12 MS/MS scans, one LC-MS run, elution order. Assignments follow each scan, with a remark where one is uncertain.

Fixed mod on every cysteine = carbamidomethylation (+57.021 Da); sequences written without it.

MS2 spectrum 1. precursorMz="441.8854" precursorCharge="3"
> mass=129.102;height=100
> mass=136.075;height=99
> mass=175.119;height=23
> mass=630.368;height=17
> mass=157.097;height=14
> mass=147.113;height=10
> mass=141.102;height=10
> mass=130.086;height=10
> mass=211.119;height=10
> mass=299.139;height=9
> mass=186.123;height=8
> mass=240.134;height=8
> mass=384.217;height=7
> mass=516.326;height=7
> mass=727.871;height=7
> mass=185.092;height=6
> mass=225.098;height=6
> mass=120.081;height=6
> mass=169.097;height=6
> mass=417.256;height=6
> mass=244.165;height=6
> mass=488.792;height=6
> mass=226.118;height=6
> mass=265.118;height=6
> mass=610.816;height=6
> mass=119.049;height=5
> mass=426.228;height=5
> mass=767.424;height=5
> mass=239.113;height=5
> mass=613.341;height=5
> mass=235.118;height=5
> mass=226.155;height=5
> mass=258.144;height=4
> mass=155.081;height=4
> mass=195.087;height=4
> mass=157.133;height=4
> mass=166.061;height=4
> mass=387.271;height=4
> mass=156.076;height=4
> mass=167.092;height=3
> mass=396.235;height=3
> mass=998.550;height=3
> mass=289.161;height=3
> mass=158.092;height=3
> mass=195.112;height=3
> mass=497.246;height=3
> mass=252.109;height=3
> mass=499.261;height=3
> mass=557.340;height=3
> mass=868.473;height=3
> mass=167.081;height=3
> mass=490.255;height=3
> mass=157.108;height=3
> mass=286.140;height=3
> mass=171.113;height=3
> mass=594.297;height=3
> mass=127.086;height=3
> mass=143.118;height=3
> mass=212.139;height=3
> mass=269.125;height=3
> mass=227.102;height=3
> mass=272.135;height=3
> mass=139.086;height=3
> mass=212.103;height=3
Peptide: YYETHNVKNR (confidence 99%)
Share of listed intensity explained: 38%; Bond coverage: 8 of 9; From protein: Nucleolar GTP-binding protein 2 (GNL2, Q13823); Position in protein: 698-707; Order not shown by the fragments: none
Peak identities: [(175.12, "y1"), (289.16, "y2"), (417.26, "y3"), (516.33, "y4"), (630.37, "y5"), (767.42, "y6"), (384.22, "y6(2+)"), (868.47, "y7"), (499.26, "y8(2+)"), (157.11, "y1-18"), (158.09, "y1-17"), (272.14, "y2-17"), (613.34, "y5-17"), (426.23, "y7-17(2+)"), (490.26, "y8-18(2+)"), (299.14, "a2"), (136.08, "Y immonium")]

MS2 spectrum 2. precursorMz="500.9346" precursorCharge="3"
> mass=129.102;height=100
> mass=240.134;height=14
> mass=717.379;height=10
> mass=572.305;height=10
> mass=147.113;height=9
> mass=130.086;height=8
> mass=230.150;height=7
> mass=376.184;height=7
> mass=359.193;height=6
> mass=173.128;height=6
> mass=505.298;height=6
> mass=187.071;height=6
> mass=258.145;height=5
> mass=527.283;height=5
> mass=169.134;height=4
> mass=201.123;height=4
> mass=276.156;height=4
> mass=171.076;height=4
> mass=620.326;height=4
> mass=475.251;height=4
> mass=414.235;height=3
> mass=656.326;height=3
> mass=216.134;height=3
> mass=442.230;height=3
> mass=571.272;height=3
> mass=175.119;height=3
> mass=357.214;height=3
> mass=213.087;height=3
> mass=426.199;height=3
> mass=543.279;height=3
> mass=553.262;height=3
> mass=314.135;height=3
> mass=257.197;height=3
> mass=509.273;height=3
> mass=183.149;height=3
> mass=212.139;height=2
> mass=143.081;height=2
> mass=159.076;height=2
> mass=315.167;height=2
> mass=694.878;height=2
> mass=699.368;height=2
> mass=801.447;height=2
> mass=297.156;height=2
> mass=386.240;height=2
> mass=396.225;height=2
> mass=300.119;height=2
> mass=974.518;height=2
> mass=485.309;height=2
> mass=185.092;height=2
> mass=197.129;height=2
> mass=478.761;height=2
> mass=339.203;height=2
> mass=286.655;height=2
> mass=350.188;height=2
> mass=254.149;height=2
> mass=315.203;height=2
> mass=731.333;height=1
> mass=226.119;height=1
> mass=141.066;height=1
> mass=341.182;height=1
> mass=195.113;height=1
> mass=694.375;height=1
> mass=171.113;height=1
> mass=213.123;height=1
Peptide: (+42.01)-AGEKVEKPDTKEK (confidence 99%)
Share of listed intensity explained: 66%; Bond coverage: 10 of 12; From protein: Large ribosomal subunit protein eL6 (RPL6, Q02878); Position in protein: 2-14; Order not shown by the fragments: K4-V5, T10-K11
Peak identities: [(147.11, "y1"), (276.16, "y2"), (505.30, "y4"), (620.33, "y5"), (717.38, "y6"), (359.19, "y6(2+)"), (974.52, "y8"), (694.38, "y12(2+)"), (171.08, "b2"), (300.12, "b3"), (527.28, "b5"), (656.33, "b6"), (129.10, "y1-18"), (130.09, "y1-17"), (258.15, "y2-18"), (386.24, "y3-18"), (699.37, "y6-18"), (350.19, "y6-18(2+)"), (414.24, "y7-18(2+)"), (478.76, "y8-18(2+)"), (509.27, "b5-18"), (143.08, "a2"), (297.16, "int. GEK-18"), (314.14, "int. PDT"), (315.17, "int. GEK"), (339.20, "int. EKV-18"), (341.18, "int. KPD"), (357.21, "int. EKV"), (442.23, "int. KPDT"), (485.31, "int. KVEK"), (571.27, "int. PDTKE"), (694.88, "y12(2+) M+1")]

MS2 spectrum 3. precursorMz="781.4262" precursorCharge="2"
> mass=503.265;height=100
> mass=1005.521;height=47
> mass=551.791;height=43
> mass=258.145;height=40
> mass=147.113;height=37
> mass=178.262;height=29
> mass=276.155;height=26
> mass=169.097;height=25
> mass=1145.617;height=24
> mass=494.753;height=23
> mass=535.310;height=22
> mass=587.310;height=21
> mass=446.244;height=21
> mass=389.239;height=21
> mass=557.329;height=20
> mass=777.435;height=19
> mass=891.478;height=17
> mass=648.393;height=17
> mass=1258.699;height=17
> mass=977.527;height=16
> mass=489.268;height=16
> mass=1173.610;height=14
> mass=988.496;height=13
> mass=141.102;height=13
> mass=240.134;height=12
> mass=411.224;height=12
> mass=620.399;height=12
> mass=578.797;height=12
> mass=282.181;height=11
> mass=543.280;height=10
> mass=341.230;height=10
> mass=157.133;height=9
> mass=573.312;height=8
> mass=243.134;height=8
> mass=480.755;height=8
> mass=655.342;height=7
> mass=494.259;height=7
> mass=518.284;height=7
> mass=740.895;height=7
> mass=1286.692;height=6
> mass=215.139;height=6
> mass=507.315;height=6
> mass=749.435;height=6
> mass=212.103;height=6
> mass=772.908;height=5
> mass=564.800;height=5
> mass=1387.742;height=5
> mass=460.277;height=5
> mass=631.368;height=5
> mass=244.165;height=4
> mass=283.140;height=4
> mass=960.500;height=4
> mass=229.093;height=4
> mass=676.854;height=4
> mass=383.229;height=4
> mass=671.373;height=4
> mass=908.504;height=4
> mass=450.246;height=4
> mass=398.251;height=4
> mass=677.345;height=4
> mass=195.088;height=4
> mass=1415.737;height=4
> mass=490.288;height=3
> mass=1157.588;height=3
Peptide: AIRGHLENNPALEK (confidence 99%)
Share of listed intensity explained: 85%; Bond coverage: 11 of 13; Order not shown by the fragments: A1-R3
Peak identities: [(147.11, "y1"), (276.16, "y2"), (389.24, "y3"), (460.28, "y4"), (557.33, "y5"), (671.37, "y6"), (341.23, "b3"), (398.25, "b4"), (535.31, "b5"), (648.39, "b6"), (777.44, "b7"), (891.48, "b8"), (446.24, "b8(2+)"), (1005.52, "b9"), (503.27, "b9(2+)"), (551.79, "b10(2+)"), (1173.61, "b11"), (587.31, "b11(2+)"), (1286.69, "b12"), (1415.74, "b13"), (258.15, "y2-18"), (518.28, "b5-17"), (631.37, "b6-17"), (988.50, "b9-17"), (494.26, "b9-18(2+)"), (494.75, "b9-17(2+)"), (543.28, "b10-17(2+)"), (578.80, "b11-17(2+)"), (157.13, "a2"), (507.32, "a5"), (620.40, "a6"), (977.53, "a9"), (1145.62, "a11"), (1258.70, "a12"), (1387.74, "a13"), (772.91, "parent-17(2+)"), (141.10, "int. PA-28"), (169.10, "int. PA"), (195.09, "int. GH"), (212.10, "int. NP"), (215.14, "int. LE-28"), (229.09, "int. NN"), (243.13, "int. LE"), (282.18, "int. PAL"), (283.14, "int. NPA"), (411.22, "int. PALE")]

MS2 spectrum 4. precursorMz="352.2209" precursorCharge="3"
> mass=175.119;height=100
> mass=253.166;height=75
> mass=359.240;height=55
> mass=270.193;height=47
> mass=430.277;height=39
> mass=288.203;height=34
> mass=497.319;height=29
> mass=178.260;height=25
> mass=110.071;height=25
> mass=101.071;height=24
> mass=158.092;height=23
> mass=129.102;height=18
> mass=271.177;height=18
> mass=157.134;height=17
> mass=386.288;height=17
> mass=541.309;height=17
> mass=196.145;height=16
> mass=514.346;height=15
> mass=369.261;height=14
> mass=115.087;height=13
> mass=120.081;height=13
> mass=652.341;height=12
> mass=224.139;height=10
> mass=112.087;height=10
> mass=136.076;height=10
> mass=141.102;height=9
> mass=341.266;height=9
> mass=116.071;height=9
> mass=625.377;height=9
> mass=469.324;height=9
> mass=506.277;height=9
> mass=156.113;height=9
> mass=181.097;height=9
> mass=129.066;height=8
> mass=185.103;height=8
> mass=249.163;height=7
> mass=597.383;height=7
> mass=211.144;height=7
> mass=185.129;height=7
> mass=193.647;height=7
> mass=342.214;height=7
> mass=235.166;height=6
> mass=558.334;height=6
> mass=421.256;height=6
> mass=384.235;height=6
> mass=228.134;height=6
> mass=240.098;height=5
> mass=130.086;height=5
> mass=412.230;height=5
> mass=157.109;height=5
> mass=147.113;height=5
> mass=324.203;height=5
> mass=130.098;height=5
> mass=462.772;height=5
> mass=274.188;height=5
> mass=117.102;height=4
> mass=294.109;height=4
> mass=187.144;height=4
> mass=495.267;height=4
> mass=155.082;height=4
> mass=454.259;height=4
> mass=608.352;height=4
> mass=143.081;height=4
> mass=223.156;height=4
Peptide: LRVQQAALR (confidence 99%)
Share of listed intensity explained: 66%; Bond coverage: 7 of 8; From protein: Ribosome biogenesis protein NOP53 (NOP53, Q9NZM5); Position in protein: 351-359; Order not shown by the fragments: L1-R2
Peak identities: [(175.12, "y1"), (288.20, "y2"), (359.24, "y3"), (430.28, "y4"), (558.33, "y5"), (270.19, "b2"), (369.26, "b3"), (497.32, "b4"), (249.16, "b4(2+)"), (625.38, "b5"), (157.11, "y1-18"), (158.09, "y1-17"), (271.18, "y2-17"), (342.21, "y3-17"), (541.31, "y5-17"), (462.77, "y8-17(2+)"), (253.17, "b2-17"), (608.35, "b5-17"), (341.27, "a3"), (469.32, "a4"), (597.38, "a5"), (115.09, "int. AA-28"), (143.08, "int. AA"), (157.13, "int. AL-28"), (185.13, "int. AL"), (228.13, "int. VQ"), (384.24, "int. RVQ"), (101.07, "Q immonium"), (112.09, "R-17 immonium")]

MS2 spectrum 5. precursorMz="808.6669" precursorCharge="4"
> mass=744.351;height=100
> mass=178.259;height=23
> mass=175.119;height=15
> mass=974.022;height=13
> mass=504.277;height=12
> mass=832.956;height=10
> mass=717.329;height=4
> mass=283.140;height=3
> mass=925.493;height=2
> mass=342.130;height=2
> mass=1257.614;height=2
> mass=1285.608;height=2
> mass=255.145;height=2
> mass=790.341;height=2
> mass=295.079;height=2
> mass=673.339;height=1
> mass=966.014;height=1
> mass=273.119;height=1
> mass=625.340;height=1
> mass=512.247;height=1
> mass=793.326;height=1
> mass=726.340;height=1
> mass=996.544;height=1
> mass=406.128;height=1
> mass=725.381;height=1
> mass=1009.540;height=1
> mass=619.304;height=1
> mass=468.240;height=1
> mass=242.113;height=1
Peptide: SPGVRQPGSSSSSAPGQPSTGVARPTVSSGPVPR (confidence 60%) or other (confidence 40%)
Peak identities: [(175.12, "y1"), (996.54, "y10"), (832.96, "y17(2+)"), (925.49, "y19(2+)"), (974.02, "y20(2+)"), (1009.54, "y21(2+)"), (242.11, "b3"), (625.34, "b6"), (1285.61, "b14"), (255.15, "y2-17"), (468.24, "b10-18(2+)"), (512.25, "b11-17(2+)"), (1257.61, "a14"), (283.14, "int. QPG")]

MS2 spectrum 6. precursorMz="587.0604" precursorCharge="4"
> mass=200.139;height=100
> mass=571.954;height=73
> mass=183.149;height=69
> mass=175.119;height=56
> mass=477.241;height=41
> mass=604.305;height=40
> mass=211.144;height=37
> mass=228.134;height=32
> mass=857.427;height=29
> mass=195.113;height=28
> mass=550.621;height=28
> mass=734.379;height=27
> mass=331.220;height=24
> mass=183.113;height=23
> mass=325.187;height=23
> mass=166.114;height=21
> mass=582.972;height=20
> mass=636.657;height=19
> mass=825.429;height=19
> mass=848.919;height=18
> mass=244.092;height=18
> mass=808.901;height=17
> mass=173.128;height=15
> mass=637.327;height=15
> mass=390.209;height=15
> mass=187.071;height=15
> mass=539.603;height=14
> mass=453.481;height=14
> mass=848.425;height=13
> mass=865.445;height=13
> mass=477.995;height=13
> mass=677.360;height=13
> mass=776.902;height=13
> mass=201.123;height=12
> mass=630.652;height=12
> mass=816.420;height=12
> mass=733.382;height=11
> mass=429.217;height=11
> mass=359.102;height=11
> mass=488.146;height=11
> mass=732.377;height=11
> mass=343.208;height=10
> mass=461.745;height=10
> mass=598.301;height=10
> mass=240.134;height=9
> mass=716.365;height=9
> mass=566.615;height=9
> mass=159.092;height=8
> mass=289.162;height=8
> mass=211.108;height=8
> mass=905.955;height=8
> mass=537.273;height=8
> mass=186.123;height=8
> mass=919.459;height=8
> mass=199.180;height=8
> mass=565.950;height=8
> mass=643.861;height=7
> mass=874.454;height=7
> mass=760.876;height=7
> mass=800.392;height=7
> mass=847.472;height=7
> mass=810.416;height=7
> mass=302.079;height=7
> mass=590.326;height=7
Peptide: NLPLPPPPPPRGGDLM(+15.99)AYDRR (confidence 90%)
Share of listed intensity explained: 57%; Bond coverage: 8 of 20; From protein: Heterogeneous nuclear ribonucleoprotein K (HNRNPK, P61978); Position in protein: 306-326; Order not shown by the fragments: N1-L2, P8-D19
Peak identities: [(175.12, "y1"), (331.22, "y2"), (166.11, "y2(2+)"), (808.90, "y14(2+)"), (539.60, "y14(3+)"), (857.43, "y15(2+)"), (571.95, "y15(3+)"), (905.96, "y16(2+)"), (604.31, "y16(3+)"), (636.66, "y17(3+)"), (228.13, "b2"), (325.19, "b3"), (429.22, "y3-17"), (776.90, "y14-64(2+)"), (800.39, "y14-17(2+)"), (825.43, "y15-64(2+)"), (848.43, "y15-18(2+)"), (848.92, "y15-17(2+)"), (211.11, "b2-17"), (200.14, "a2"), (183.15, "int. LP-28"), (195.11, "int. PP"), (211.14, "int. LP")]

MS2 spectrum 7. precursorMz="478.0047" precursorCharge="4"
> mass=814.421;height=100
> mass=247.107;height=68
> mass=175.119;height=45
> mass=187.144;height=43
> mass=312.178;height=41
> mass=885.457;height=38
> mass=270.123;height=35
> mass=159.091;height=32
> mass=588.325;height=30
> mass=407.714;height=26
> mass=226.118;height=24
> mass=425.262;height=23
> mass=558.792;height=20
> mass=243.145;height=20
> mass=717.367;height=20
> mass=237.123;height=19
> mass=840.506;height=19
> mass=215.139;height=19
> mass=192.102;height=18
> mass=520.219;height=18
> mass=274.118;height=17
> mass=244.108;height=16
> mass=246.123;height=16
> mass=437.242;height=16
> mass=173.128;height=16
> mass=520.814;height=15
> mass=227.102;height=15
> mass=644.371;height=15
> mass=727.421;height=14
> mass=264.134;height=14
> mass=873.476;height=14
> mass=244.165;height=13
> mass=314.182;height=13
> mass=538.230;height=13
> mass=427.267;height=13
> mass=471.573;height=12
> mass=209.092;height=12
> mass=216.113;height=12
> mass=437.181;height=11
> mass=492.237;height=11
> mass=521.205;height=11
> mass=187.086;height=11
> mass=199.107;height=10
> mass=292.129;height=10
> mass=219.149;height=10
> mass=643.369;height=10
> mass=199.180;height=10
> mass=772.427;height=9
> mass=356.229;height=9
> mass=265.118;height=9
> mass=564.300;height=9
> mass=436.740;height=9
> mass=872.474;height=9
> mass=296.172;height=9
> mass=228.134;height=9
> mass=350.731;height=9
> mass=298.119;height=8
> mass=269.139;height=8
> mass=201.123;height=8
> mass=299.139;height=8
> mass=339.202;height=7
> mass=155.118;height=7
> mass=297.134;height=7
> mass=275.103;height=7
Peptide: QYYTLLNKAPEYLHR (confidence 99%)
Share of listed intensity explained: 38%; Bond coverage: 9 of 14; From protein: Ras GTPase-activating protein-binding protein 2 (G3BP2, Q9UN86); Position in protein: 18-32; Order not shown by the fragments: Q1-Y2, Y3-L6, N7-K8
Peak identities: [(175.12, "y1"), (312.18, "y2"), (425.26, "y3"), (588.33, "y4"), (717.37, "y5"), (814.42, "y6"), (407.71, "y6(2+)"), (885.46, "y7"), (564.30, "y9(2+)"), (292.13, "b2"), (274.12, "b2-18"), (275.10, "b2-17"), (437.18, "b3-18"), (538.23, "b4-18"), (264.13, "a2"), (314.18, "int. NKA"), (356.23, "int. LNK"), (427.27, "int. LNKA")]

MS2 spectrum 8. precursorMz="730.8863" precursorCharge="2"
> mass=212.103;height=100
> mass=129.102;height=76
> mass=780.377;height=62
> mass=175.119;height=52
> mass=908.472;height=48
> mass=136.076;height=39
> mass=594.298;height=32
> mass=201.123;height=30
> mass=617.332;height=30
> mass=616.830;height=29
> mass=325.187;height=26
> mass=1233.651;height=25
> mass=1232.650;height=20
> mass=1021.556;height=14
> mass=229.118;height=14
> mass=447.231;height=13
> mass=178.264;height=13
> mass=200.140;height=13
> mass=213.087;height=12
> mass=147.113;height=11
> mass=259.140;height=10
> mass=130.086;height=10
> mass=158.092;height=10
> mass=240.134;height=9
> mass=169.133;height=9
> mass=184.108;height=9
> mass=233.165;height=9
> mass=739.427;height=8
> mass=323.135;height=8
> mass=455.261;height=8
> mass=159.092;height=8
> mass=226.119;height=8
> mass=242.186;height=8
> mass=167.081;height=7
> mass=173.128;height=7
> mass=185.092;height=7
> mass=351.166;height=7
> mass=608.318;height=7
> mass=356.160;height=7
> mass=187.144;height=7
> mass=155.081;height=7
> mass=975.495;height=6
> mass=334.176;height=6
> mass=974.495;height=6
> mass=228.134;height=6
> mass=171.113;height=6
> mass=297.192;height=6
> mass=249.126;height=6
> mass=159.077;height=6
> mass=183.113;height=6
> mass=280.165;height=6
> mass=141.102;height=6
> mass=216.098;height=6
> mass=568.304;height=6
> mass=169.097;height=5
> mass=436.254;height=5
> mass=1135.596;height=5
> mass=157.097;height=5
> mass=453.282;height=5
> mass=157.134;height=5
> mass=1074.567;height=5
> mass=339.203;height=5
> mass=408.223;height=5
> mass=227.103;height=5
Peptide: VEPNIKWFGNTR (confidence 99%)
Share of listed intensity explained: 47%; Bond coverage: 8 of 11; From protein: Nucleolar GTP-binding protein 2 (GNL2, Q13823); Position in protein: 74-85; Order not shown by the fragments: V1-E2, G9-T11
Peak identities: [(175.12, "y1"), (447.23, "y4"), (594.30, "y5"), (780.38, "y6"), (908.47, "y7"), (1021.56, "y8"), (1135.60, "y9"), (568.30, "y9(2+)"), (1232.65, "y10"), (616.83, "y10(2+)"), (229.12, "b2"), (158.09, "y1-17"), (259.14, "y2-17"), (608.32, "y10-17(2+)"), (201.12, "a2"), (325.19, "int. PNI"), (453.28, "int. PNIK"), (159.09, "W immonium"), (617.33, "y10(2+) M+1"), (1233.65, "y10 M+1")]

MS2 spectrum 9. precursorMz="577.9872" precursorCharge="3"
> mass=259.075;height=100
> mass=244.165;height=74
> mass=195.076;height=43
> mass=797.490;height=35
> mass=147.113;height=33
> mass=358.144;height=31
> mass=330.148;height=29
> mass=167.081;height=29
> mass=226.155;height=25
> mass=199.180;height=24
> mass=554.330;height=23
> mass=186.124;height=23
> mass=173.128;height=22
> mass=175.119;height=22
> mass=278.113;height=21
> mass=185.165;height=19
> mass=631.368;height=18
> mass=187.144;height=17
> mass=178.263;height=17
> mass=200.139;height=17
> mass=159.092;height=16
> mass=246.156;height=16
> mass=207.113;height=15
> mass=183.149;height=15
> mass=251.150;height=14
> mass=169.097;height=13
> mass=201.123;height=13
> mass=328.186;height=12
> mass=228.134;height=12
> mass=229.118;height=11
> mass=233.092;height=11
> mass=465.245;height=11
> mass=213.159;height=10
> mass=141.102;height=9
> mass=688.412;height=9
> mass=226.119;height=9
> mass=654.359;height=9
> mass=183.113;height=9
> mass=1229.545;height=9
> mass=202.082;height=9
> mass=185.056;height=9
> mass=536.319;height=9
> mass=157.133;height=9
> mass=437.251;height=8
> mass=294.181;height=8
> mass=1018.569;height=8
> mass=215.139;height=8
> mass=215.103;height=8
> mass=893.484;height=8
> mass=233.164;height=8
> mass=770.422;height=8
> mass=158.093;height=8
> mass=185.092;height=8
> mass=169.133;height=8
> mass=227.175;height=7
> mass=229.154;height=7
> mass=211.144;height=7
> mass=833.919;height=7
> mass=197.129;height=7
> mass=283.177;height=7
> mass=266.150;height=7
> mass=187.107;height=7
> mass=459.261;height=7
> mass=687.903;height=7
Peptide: (-17.03)-QM(+15.99)VIDVLHPGKATVPK (confidence 90%)
Share of listed intensity explained: 44%; Bond coverage: 6 of 15; From protein: Small ribosomal subunit protein eS24 (RPS24, P62847); Position in protein: 22-37; Order not shown by the fragments: Q1-M2, D5-H8, P9-V14
Peak identities: [(147.11, "y1"), (244.17, "y2"), (797.49, "y8"), (631.37, "y12(2+)"), (687.90, "y13(2+)"), (259.08, "b2"), (358.14, "b3"), (226.16, "y2-18"), (459.26, "y9-17(2+)"), (195.08, "b2-64"), (330.15, "a3"), (283.18, "int. PGK"), (328.19, "int. VID"), (465.25, "int. DVLH"), (554.33, "int. PGKATV")]

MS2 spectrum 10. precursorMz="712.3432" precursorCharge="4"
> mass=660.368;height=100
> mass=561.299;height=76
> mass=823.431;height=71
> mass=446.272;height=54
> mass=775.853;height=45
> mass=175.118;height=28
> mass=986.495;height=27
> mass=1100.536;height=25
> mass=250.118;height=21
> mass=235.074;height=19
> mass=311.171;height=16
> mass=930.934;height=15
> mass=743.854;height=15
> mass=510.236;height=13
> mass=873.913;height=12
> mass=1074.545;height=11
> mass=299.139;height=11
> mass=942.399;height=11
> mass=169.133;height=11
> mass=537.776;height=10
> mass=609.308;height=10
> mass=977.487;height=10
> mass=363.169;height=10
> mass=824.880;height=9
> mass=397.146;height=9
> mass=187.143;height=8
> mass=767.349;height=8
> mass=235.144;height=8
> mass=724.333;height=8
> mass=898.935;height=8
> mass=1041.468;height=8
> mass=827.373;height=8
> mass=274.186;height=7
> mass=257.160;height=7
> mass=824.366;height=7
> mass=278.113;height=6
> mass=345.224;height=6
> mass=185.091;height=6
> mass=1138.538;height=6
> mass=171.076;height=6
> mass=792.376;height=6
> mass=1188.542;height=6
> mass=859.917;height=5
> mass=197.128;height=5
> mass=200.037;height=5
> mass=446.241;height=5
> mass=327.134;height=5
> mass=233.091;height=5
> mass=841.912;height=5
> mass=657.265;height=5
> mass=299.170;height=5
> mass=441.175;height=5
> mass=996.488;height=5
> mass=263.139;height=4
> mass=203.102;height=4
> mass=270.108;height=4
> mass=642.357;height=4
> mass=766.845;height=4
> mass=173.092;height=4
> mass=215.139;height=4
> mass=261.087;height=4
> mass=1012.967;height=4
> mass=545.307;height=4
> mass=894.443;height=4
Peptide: SM(+15.99)KFVDGLM(+15.99)IHSGDPVNYYVDTAVR (confidence 99%)
Share of listed intensity explained: 80%; Bond coverage: 17 of 24; From protein: Small ribosomal subunit protein uS3 (RPS3, P23396); Position in protein: 149-173; Order not shown by the fragments: S1-M2, G7-L8, I10-D14, P15-V16
Peak identities: [(175.12, "y1"), (274.19, "y2"), (345.22, "y3"), (446.27, "y4"), (561.30, "y5"), (660.37, "y6"), (823.43, "y7"), (986.50, "y8"), (1100.54, "y9"), (235.07, "b2"), (363.17, "b3"), (510.24, "b4"), (609.31, "b5"), (724.33, "b6"), (894.44, "b8"), (1041.47, "b9"), (775.85, "b14(2+)"), (873.91, "b16(2+)"), (930.93, "b17(2+)"), (257.16, "y2-17"), (642.36, "y6-18"), (171.08, "b2-64"), (299.17, "b3-64"), (446.24, "b4-64"), (545.31, "b5-64"), (766.85, "b14-18(2+)"), (169.13, "int. PV-28"), (173.09, "int. TA"), (197.13, "int. PV"), (235.14, "int. YV-28"), (250.12, "int. NY-28"), (263.14, "int. YV"), (270.11, "int. GDP"), (278.11, "int. NY"), (299.14, "int. YY-28"), (311.17, "int. PVN"), (327.13, "int. YY"), (397.15, "int. HSGD"), (441.18, "int. NYY")]

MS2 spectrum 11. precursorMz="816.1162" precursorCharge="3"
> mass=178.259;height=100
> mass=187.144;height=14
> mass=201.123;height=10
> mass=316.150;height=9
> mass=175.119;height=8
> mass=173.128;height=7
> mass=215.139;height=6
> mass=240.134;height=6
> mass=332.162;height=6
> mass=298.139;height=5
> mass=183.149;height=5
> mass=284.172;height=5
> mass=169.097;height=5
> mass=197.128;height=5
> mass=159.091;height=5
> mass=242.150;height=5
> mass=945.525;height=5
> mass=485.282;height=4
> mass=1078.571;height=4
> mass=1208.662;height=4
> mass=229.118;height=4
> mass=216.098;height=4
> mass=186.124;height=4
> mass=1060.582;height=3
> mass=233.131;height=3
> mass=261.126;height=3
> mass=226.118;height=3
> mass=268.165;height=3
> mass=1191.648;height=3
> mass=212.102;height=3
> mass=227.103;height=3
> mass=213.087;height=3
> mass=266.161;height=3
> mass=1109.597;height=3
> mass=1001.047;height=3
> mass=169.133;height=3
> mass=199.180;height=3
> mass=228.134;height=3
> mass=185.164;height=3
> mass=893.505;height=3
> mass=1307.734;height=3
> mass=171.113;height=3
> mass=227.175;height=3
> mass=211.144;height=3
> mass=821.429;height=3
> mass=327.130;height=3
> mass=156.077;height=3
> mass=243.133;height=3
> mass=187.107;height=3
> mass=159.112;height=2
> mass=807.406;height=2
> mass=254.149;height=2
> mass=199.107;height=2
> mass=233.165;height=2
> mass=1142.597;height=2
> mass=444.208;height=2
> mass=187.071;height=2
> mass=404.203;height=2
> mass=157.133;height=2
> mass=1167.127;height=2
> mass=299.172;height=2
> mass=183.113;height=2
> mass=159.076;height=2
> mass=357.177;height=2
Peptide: ISDIQSQLEKLIEKNYFLHK (confidence 90%)
Share of listed intensity explained: 20%; Bond coverage: 9 of 19; From protein: ATP-dependent RNA helicase DDX18 (DDX18, Q9NVP1); Position in protein: 558-577; Order not shown by the fragments: I4-Q5, S6-K10, E13-K14, N15-L18, H19-K20
Peak identities: [(284.17, "y2"), (821.43, "y6"), (1078.57, "y8"), (1191.65, "y9"), (945.53, "y15(2+)"), (1167.13, "y19(2+)"), (201.12, "b2"), (316.15, "b3"), (1142.60, "b10"), (266.16, "y2-18"), (893.51, "y14-17(2+)"), (1001.05, "y16-17(2+)"), (183.11, "b2-18"), (298.14, "b3-18"), (173.13, "a2")]

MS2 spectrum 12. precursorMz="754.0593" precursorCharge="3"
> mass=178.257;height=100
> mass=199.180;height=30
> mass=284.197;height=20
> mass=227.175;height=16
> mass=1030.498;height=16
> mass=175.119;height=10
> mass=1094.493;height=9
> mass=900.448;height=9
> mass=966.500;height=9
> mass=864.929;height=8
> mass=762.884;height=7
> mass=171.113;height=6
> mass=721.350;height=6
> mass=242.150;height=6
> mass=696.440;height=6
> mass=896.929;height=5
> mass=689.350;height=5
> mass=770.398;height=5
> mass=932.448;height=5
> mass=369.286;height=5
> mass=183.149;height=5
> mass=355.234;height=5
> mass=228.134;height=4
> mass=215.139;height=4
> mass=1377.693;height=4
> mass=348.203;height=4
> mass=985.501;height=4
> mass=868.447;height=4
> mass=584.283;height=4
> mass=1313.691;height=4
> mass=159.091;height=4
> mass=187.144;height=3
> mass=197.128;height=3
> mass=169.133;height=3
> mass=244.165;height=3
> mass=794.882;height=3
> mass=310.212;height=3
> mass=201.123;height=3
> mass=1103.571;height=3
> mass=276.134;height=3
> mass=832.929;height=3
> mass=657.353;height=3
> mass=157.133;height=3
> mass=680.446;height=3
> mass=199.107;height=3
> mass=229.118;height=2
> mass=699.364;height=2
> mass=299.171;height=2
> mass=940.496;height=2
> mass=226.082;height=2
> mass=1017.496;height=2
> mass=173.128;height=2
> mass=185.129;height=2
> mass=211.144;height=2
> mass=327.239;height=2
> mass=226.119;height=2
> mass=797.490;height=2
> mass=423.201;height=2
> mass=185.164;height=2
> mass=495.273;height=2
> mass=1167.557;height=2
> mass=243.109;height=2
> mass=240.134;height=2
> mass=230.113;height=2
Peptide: LLGLAGFFPLHPM(+15.99)M(+15.99)ITNAER (confidence 90%)
Share of listed intensity explained: 46%; Bond coverage: 8 of 19; From protein: Small ribosomal subunit protein bS16m (MRPS16, Q9Y3D3); Position in protein: 90-109; Order not shown by the fragments: G6-F7, P9-H11, P12-E19
Peak identities: [(175.12, "y1"), (1094.49, "y9"), (721.35, "y12(2+)"), (794.88, "y13(2+)"), (896.93, "y15(2+)"), (932.45, "y16(2+)"), (1017.50, "y18(2+)"), (227.18, "b2"), (284.20, "b3"), (1030.50, "y9-64"), (1167.56, "y10-64"), (1377.69, "y12-64"), (689.35, "y12-64(2+)"), (762.88, "y13-64(2+)"), (864.93, "y15-64(2+)"), (900.45, "y16-64(2+)"), (985.50, "y18-64(2+)"), (770.40, "b14-18(2+)"), (199.18, "a2"), (242.15, "int. GLA"), (276.13, "int. AGF"), (299.17, "int. GLAG"), (348.20, "int. PLH"), (355.23, "int. LGLA"), (423.20, "int. AGFF"), (495.27, "int. FPLH")]

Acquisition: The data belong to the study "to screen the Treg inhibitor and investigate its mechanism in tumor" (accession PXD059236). Taxonomy: Homo sapiens. Digestion: trypsin. Fragmentation was carried out by HCD, with Orbitrap Fusion Lumos as the instrument.